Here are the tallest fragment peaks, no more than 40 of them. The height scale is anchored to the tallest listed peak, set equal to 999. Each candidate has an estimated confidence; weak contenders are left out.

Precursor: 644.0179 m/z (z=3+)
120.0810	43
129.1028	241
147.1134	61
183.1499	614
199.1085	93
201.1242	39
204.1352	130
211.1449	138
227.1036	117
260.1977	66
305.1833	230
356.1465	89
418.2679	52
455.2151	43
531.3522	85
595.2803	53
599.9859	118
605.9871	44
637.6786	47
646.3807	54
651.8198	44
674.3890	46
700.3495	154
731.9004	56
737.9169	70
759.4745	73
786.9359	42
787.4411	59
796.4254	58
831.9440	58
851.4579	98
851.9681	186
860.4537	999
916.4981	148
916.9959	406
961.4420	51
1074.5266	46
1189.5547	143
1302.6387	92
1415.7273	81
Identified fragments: 147.1134 [y1 +K], 204.1352 [y2 +G], 305.1833 [y3 +T], 418.2679 [y4 +I], 531.3522 [y5 +L], 646.3807 [y6 +D], 674.3890 [y12(2+)], 731.9004 [y13(2+) +D], 796.4254 [y14(2+) +E], 831.9440 [y15(2+) +A], 860.4537 [y16(2+) +G], 916.9959 [y17(2+) +I], 211.1449 [b2 +PI], 700.3495 [b13(2+)], 129.1028 [y1-18], 201.1242 [y4-17(2+)], 183.1499 [a2], 120.0810 [imm F]
First choice: PIGAEDRFEGVIDLITGK [99%]
PTMs: none
Theoretical neutral mass: 1929.0207 Da
Precursor mass error: +5.8 ppm
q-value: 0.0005
From protein: Elongation factor G (fusA, Q72CI3)
Position in protein: 165-182
Neutral mass: 1929.032 Da
Cleavage: one end was not made by the enzyme
Order taken from the database: R7-I12

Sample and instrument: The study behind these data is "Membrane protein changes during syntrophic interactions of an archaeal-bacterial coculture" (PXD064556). Species in the dataset: Nitratidesulfovibrio vulgaris str. Hildenborough and Methanococcus maripaludis S2. The sample: material: whole cells; medium: CCMA medium, anaerobic, 37 °C; time: stationary phase. Protease used: trypsin. Instrument: Orbitrap Exploris 480, HCD.